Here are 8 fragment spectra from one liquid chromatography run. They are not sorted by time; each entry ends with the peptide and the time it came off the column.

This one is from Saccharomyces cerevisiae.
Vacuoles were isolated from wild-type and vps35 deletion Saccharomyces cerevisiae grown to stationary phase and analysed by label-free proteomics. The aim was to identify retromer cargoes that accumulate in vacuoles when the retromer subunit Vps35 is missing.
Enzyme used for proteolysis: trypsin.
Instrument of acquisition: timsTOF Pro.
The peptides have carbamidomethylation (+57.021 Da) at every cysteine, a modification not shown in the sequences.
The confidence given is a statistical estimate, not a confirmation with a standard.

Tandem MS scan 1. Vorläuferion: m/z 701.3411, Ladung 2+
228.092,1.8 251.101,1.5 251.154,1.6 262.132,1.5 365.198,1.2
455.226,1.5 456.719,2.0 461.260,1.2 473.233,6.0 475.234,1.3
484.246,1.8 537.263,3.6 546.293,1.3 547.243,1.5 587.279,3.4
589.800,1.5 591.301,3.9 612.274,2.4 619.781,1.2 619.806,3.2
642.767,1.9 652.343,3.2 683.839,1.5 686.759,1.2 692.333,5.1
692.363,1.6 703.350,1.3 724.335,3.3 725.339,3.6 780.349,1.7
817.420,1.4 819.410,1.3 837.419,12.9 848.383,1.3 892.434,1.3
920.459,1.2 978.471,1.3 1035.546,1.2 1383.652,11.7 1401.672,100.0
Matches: {"YGGTSVLHNPNDK": "99%"}
Marked peaks:
1401.672 → precursor
837.419 → y7
473.233 → y4
692.333 → precursor-H2O++
591.301 → y11++
587.279 → y5
724.335 → y6
619.806 → y12++
456.719 → b9-NH3++
547.243 → b6-H2O
455.226 → y4-H2O
819.410 → y7-H2O
619.781 → b12-NH3++
tR = 9.1 min

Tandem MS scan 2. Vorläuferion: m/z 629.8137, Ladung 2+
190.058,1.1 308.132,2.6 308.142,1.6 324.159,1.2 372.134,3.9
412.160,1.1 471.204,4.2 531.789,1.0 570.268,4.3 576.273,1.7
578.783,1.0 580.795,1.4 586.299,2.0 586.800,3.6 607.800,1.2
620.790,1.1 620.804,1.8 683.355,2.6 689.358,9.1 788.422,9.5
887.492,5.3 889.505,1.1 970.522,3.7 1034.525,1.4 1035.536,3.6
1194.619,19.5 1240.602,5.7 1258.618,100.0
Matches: {"SHM[Oxidation]VVLTQGDR": "99%"}
Marked peaks:
1258.618 → precursor
788.422 → y7
689.358 → y6
887.492 → y8
570.268 → b5
471.204 → b4
372.134 → b3
683.355 → b6
308.132 → b3-CH4SO
586.299 → y10++
620.804 → precursor-H2O++
576.273 → y5
1034.525 → y9
tR = 8.1 min

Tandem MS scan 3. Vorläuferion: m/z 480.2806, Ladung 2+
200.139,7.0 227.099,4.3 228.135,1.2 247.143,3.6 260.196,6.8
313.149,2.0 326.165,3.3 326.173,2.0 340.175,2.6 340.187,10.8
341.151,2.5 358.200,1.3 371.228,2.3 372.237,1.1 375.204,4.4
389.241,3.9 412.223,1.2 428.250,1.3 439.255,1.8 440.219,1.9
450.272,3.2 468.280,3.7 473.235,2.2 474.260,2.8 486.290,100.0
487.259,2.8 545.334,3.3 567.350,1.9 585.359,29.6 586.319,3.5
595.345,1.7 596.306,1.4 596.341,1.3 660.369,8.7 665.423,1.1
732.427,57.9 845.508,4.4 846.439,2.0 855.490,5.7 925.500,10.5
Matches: {"NIFVPELK": "99%"}
Marked peaks:
486.290 → y4
732.427 → y6
585.359 → y5
340.187 → internal PEL
200.139 → a2
260.196 → y2
845.508 → y7
375.204 → b3
389.241 → y3
468.280 → y4-H2O
247.143 → internal FV
371.228 → y3-H2O
473.235 → internal FVPE
567.350 → y5-H2O
439.255 → internal VPEL
358.200 → y6-NH3++
228.135 → b2
tR = 18.8 min

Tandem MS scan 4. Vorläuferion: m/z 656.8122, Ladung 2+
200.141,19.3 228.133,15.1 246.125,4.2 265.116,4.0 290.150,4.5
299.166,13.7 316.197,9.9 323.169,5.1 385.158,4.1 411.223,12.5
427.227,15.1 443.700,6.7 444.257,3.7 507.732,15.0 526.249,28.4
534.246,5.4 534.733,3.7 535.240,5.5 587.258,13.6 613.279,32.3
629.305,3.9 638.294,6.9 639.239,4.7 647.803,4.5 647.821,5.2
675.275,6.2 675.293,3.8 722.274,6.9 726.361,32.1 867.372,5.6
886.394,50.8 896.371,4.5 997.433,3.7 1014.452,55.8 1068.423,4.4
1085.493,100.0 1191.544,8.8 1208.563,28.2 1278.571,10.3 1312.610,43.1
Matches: {"NIAQCLSDYTK": "99%"}
Marked peaks:
1085.493 → y9
1014.452 → y8
886.394 → y7
1312.610 → precursor
613.279 → y5
726.361 → y6
526.249 → y4
200.141 → a2
228.133 → b2
427.227 → b4
507.732 → y8++
299.166 → b3
587.258 → b5
411.223 → y3
443.700 → y7++
534.246 → y9-H2O++
647.803 → precursor-H2O++
265.116 → internal YT
534.733 → y9-NH3++
997.433 → y8-NH3
tR = 15.2 min

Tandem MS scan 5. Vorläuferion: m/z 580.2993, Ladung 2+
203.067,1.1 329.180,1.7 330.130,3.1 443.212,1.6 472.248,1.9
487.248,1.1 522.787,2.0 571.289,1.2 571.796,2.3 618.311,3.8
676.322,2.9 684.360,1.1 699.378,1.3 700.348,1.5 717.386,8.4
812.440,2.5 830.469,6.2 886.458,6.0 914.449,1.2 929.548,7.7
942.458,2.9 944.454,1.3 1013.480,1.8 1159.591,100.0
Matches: {"DDVIVRDEAK": "99%"}
Marked peaks:
1159.591 → precursor
717.386 → y6
929.548 → y8
830.469 → y7
618.311 → y5
330.130 → b3
942.458 → b8
571.796 → precursor-NH3++
522.787 → y9++
1013.480 → b9
329.180 → y3-H2O
443.212 → b4
699.378 → y6-H2O
571.289 → precursor-H2O++
914.449 → a8
203.067 → a2
tR = 8.8 min

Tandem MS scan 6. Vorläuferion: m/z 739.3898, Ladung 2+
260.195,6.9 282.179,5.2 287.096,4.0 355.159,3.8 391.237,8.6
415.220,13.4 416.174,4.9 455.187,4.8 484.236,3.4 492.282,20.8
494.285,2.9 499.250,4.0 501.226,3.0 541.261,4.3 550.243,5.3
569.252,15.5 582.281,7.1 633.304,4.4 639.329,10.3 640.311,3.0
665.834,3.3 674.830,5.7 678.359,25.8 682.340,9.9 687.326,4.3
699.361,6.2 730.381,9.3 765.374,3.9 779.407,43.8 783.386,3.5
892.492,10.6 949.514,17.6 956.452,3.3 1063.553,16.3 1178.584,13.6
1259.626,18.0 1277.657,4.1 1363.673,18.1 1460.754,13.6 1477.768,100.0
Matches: {"ISVDNGLTWTMLK": "99%"}
Marked peaks:
1477.768 → precursor
779.407 → y6
678.359 → y5
492.282 → y4
1259.626 → y11-H2O
949.514 → y8
1063.553 → y9
569.252 → b6-NH3
1178.584 → y10
415.220 → b4
892.492 → y7
639.329 → y11++
682.340 → b7-NH3
730.381 → precursor-H2O++
391.237 → y3
260.195 → y2
699.361 → b7
282.179 → b3-H2O
416.174 → internal SVDN
1277.657 → y11
287.096 → internal DNG
783.386 → b8-NH3
tR = 21.6 min

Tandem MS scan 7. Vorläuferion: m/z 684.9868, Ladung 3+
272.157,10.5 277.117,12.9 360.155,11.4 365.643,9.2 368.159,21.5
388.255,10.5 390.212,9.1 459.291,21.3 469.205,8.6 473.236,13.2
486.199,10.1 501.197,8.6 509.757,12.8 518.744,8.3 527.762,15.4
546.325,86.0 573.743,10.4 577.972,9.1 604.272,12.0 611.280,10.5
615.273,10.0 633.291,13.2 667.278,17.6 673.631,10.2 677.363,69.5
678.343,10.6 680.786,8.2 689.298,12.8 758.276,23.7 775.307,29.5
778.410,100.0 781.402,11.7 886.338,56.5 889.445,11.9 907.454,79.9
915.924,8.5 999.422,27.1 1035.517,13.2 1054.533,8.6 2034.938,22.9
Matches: {"FGYTCEQLFETMSALQK": "99%"}
Marked peaks:
778.410 → y7
546.325 → y5
907.454 → y8
677.363 → y6
886.338 → b7
999.422 → b8
758.276 → b6
368.159 → b3
459.291 → y4
527.762 → y9++
277.117 → internal FE
889.445 → y8-H2O
388.255 → y3
469.205 → b4
915.924 → y15-H2O++
tR = 23.1 min

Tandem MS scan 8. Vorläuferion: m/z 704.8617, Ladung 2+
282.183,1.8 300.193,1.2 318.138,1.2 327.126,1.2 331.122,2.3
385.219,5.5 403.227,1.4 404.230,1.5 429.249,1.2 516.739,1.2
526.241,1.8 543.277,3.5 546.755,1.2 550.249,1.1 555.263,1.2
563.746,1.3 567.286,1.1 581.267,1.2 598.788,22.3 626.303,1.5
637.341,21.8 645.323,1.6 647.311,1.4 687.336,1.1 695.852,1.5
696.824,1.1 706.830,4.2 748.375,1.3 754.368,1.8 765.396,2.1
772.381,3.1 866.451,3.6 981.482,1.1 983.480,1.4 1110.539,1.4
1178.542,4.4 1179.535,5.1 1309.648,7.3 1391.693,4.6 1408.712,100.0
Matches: {"VISQDTQPHQQK": "99%"}
Marked peaks:
1408.712 → precursor
598.788 → y10++
637.341 → y5
1309.648 → y11
385.219 → y3-H2O
1179.535 → y10-NH3
1178.542 → y10-H2O
866.451 → y7
543.277 → b5
772.381 → b7
331.122 → internal SQD
765.396 → y6
754.368 → b7-H2O
526.241 → b5-NH3
282.183 → b3-H2O
695.852 → precursor-H2O++
626.303 → b6-H2O
403.227 → y3
748.375 → y6-NH3
300.193 → b3
555.263 → y9++
546.755 → y9-NH3++
981.482 → y8
tR = 6.3 min